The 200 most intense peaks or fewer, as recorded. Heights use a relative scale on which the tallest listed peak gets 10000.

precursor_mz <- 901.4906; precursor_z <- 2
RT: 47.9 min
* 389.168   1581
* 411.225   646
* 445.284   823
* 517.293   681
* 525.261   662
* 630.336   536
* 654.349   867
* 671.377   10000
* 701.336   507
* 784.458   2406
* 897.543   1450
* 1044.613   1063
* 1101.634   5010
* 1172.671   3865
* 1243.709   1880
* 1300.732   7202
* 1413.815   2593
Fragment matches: y6 671.377 | y13 1300.732 | y10 1101.634 | y11 1172.671 | y14 1413.815 | y7 784.458 | y12 1243.709 | b3 389.168 | y8 897.543 | y9 1044.613 | y6-NH3 654.349 | IPEA internal 411.225
Best hit: WAMLGAAGFIIPEALNK
Estimated confidence: near certain, 99%
PTMs: none
Precursor mass error: +3.9 ppm
Share of listed intensity explained: 92%
Bond coverage: 9 of 16
Neutral mass: 1800.967 Da
Order not fixed by the main ion series: W1-M3, P12-K17

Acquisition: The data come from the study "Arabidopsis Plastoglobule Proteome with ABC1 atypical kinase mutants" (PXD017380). The sample comes from Arabidopsis thaliana. Sample details: strain: Col-0; time: 2.5 weeks growth; medium: soil, 16 hour photoperiod. The proteins were cleaved with trypsin. Which instrument? Q Exactive.